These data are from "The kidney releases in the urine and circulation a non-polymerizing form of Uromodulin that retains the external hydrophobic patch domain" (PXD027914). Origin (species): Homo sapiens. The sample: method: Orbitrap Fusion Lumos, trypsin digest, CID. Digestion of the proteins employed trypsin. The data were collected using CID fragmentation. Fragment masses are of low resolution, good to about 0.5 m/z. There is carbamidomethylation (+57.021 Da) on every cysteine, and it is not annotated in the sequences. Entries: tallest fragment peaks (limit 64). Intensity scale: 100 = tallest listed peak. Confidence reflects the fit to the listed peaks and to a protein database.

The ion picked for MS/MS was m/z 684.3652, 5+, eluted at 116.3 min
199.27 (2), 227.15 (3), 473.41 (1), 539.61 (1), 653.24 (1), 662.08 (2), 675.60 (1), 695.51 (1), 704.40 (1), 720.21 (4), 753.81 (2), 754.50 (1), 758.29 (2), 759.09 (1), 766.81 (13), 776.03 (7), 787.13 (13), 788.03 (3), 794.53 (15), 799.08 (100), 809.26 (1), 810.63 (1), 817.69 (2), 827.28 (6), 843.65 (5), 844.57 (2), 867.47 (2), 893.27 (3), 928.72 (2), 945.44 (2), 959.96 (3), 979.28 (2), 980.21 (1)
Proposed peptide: IIEGEPN[Deamidated]LKVPGNVTAVLGETLKVPCHFPCK, probability 0.65; IIEGEPNLKVPGN[Deamidated]VTAVLGETLKVPCHFPCK, probability 0.10
Annotation for the first candidate:
b2: 227.15
y13++: 787.13
y14++: 843.65
y15++: 893.27
y16++: 928.72